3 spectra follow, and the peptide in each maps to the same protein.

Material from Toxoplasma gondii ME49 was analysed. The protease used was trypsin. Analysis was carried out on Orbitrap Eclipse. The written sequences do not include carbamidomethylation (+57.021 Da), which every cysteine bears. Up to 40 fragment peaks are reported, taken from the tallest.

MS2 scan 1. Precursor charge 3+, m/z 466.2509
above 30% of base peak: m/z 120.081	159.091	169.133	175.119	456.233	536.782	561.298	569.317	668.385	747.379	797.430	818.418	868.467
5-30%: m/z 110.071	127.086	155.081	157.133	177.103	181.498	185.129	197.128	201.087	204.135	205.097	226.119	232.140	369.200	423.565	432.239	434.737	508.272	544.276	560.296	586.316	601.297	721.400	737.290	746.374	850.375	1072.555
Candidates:
#1 AGPVGFAEVLSHGR (confident)
Annotated peaks:
mz,ion
175.12,y1
232.14,y2
369.20,y3
456.23,y4
569.32,y5
668.39,y6
797.43,y7
868.47,y8
434.74,y8++
508.27,y9++
1072.56,y10
536.78,y10++
586.32,y11++
423.57,y12+++
226.12,b3
127.09,internal GP-CO
155.08,internal GP
169.13,internal PV-CO
177.10,internal GF-CO
197.13,internal PV
201.09,internal AE
205.10,internal GF
601.30,internal PVGFAE
110.07,imm. H
120.08,imm. F

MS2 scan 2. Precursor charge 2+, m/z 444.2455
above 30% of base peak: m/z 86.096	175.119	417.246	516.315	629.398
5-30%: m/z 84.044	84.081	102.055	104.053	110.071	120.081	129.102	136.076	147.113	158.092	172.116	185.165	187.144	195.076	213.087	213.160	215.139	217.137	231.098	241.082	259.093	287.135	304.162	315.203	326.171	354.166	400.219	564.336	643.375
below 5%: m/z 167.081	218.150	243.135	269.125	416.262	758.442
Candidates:
#1 EELVLER (confident)
Annotated peaks:
mz,ion
175.12,y1
304.16,y2
417.25,y3
516.32,y4
629.40,y5
315.20,y5++
758.44,y6
259.09,b2
158.09,y1-NH3
287.14,y2-NH3
400.22,y3-NH3
241.08,b2-H2O
354.17,b3-H2O
102.06,a1
231.10,a2
185.17,internal LV-CO
213.16,internal LV
215.14,internal EL-CO
243.14,internal EL
84.04,imm. E-H2O
86.10,imm. L/I

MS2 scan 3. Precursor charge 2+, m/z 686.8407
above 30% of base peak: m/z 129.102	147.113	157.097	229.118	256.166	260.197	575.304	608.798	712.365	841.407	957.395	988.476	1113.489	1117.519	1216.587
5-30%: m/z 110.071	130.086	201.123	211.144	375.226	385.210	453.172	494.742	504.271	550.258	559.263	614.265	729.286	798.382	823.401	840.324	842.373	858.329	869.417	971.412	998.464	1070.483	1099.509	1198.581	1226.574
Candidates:
#1 GVVEFEHAEDLK (confident)
Annotated peaks:
mz,ion
147.11,y1
260.20,y2
375.23,y3
504.27,y4
575.30,y5
712.37,y6
841.41,y7
988.48,y8
494.74,y8++
1117.52,y9
559.26,y9++
1216.59,y10
608.80,y10++
157.10,b2
256.17,b3
385.21,b4
798.38,b7
869.42,b8
998.46,b9
1113.49,b10
1226.57,b11
130.09,y1-NH3
823.40,y7-H2O
1099.51,y9-H2O
550.26,y9-H2O++
1198.58,y10-H2O
129.10,a2
201.12,internal VE-CO
229.12,internal VE
453.17,internal HAED
110.07,imm. H

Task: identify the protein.
RNA recognition motif-containing protein (TGME49_209850, S8GUL9).

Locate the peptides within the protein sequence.
AGPVGFAEVLSHGR (341-354), GVVEFEHAEDLK (355-366), EELVLER (528-534).

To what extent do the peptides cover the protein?
covered=33; length=1389 residues; coverage=2%